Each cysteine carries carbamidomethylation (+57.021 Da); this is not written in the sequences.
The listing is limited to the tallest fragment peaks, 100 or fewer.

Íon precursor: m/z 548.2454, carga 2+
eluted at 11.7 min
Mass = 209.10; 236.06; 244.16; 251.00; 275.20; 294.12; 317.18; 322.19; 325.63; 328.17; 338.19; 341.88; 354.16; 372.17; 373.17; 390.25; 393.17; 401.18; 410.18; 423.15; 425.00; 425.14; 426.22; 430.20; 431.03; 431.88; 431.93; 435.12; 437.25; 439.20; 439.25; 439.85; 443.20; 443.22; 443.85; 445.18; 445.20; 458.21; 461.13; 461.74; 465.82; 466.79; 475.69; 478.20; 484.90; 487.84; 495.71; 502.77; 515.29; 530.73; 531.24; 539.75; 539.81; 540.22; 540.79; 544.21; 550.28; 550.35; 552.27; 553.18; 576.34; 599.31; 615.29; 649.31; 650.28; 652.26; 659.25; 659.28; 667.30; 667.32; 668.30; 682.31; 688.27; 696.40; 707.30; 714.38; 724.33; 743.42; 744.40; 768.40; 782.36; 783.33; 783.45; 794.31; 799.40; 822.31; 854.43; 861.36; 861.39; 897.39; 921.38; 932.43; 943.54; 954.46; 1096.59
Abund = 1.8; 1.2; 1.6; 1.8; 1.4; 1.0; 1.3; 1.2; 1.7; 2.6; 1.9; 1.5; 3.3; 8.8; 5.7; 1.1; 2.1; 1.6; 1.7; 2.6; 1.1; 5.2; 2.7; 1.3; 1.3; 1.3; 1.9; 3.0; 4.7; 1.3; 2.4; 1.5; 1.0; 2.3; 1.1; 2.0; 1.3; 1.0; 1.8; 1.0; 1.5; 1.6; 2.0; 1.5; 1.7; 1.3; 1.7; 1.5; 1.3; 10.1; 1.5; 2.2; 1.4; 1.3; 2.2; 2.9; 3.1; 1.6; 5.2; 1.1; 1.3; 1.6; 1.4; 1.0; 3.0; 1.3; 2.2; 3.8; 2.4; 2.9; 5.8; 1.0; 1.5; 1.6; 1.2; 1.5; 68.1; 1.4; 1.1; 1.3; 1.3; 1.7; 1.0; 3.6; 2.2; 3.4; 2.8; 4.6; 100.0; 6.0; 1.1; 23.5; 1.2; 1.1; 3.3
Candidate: YAHGDDYVR
Estimated probability: 99%
Mods: none | Chemical formula: C48H66N14O16 | Theoretical neutral mass: 1094.4781 Da | Error: -1.7 ppm | Bonds covered: 8 of 8 | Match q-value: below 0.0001 | Source protein: SAM-dependent methyltransferase (CCNA_02530, A0A0H3CA07) | Residues: 354-362 | Species: Caulobacter vibrioides | Residues the ladder does not order: none
Peak labels:
y_3	437.25
y_4	552.27
y_5	667.30
y_6	724.33
y_7	861.39
y_8	932.43
b_3	372.17
b_5	544.21
b_6	659.25
b_7	822.31
b_8	921.38
y_5-NH3	650.28
y_6-NH3	707.30
y_8-NH3++	458.21
b_3-H2O	354.16
a_7	794.31
HGDD internal	425.14

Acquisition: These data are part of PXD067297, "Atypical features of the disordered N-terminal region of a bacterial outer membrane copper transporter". In terms of species, the sample is from Caulobacter vibrioides NA1000. Sample details: strain: NA1000; medium: PYE. Cleaved with trypsin. Recorded on timsTOF Pro.